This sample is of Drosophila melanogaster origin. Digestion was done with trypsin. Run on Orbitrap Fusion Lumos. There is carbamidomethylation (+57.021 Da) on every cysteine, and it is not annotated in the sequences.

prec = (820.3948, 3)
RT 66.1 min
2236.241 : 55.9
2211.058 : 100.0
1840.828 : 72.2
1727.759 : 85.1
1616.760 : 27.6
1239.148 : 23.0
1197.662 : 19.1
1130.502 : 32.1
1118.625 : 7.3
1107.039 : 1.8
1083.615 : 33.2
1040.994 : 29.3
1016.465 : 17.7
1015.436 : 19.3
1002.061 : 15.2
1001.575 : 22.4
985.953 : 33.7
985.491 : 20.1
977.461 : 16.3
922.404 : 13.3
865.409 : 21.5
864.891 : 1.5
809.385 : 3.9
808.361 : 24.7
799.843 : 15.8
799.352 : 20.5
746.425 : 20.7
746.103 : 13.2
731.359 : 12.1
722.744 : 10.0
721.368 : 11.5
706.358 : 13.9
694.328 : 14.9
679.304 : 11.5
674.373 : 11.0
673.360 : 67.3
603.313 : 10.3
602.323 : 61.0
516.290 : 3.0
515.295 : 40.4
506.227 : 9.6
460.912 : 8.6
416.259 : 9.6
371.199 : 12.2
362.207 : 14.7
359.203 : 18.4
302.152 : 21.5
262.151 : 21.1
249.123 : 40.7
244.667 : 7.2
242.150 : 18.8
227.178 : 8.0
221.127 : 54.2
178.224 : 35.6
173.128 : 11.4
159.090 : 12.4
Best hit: TFLQEIIQENIDGHDSIEDSR - probable
Mods: none
Formula: C104H163N29O40
Theoretical neutral mass: 2458.1612 Da
Precursor error: +0.6 ppm
Bonds covered: 7 of 20
Protein match: LD29573p (Rexo5, Q9VRX7)
Protein positions: 480-500
Taxon: Drosophila melanogaster
Measured neutral mass: 2458.163 Da
Matched peaks:
221.127 → a2
249.123 → b2
262.151 → y2
362.207 → b3
506.227 → y4
679.304 → y12++
799.352 → y14-NH3++
1015.436 → y9
1727.759 → y15
2211.058 → y19